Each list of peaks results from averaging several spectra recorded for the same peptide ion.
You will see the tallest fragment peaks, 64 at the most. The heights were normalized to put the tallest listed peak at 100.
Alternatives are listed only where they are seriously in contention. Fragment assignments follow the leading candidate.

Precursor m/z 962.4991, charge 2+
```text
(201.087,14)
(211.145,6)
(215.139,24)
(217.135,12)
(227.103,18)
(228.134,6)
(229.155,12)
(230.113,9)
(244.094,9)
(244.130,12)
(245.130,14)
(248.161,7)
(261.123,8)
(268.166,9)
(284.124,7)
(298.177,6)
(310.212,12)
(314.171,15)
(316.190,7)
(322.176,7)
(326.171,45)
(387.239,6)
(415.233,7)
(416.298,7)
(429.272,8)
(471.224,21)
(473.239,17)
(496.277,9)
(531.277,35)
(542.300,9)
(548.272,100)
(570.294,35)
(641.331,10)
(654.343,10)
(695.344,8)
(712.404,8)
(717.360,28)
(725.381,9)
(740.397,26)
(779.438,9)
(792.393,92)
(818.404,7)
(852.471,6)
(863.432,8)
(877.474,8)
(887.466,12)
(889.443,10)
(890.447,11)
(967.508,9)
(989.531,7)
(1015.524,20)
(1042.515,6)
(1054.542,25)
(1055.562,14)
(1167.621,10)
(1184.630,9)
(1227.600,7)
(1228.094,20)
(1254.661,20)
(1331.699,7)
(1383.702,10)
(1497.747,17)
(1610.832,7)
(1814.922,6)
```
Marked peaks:
y10+	1054.542
y12+	1254.661
y14+	1497.747
b3+	314.171
b2+	201.087
y10+ isotope	1055.562
y11+	1167.621
y6+	654.343
y13+	1383.702
y9+	967.508
y7+	725.381
y15+	1610.832
Top candidate: EAILNESISELAGYSSLK
Confidence in the match: 99%
Matched intensity: 17%
Backbone bonds with an ion: 10 of 17
Residues whose order the peaks leave open: E1-A2, E10-L11, G13-K18

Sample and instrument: Source organism: Escherichia coli. Peptides were fragmented with HCD.